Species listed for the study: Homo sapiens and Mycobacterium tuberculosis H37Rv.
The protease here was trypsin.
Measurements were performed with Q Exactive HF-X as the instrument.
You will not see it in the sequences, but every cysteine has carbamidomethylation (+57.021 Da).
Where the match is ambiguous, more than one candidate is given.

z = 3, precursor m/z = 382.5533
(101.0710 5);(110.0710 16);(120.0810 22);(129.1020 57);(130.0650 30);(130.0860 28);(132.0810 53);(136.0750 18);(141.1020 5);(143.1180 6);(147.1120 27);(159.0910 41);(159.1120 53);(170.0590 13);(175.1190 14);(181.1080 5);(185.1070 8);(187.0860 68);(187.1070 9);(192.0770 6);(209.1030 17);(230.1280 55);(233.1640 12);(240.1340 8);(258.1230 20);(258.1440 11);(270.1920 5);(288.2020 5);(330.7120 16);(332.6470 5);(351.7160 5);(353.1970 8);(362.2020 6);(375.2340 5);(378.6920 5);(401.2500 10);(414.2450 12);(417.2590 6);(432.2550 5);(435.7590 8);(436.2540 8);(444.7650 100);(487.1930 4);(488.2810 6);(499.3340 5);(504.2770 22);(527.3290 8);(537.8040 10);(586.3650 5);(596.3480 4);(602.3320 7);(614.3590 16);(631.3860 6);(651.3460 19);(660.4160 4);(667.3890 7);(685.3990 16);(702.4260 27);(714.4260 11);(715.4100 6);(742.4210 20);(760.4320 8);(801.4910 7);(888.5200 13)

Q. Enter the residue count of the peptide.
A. Peptide length = 10 residues.

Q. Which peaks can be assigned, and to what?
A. y1 = 147.1120 | y3 = 362.2020 | y5 = 631.3860 | y6 = 702.4260 | y6(2+) = 351.7160 | y7 = 801.4910 | y7(2+) = 401.2500 | y8 = 888.5200 | y8(2+) = 444.7650 | y9(2+) = 537.8040 | b2 = 258.1230 | y1-H2O = 129.1020 | y1-NH3 = 130.0860 | y2-NH3 = 258.1440 | y5-NH3 = 614.3590 | y6-NH3 = 685.3990 | y8-H2O(2+) = 435.7590 | y8-NH3(2+) = 436.2540 | a2 = 230.1280 | internal SVAR = 414.2450 | imm Q = 101.0710 | imm W = 159.0910

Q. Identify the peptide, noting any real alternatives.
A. AWSVARLSQK
Confidence in the match: confident

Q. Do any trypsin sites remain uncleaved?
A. 1 skipped, after R6.

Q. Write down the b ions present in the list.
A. b2.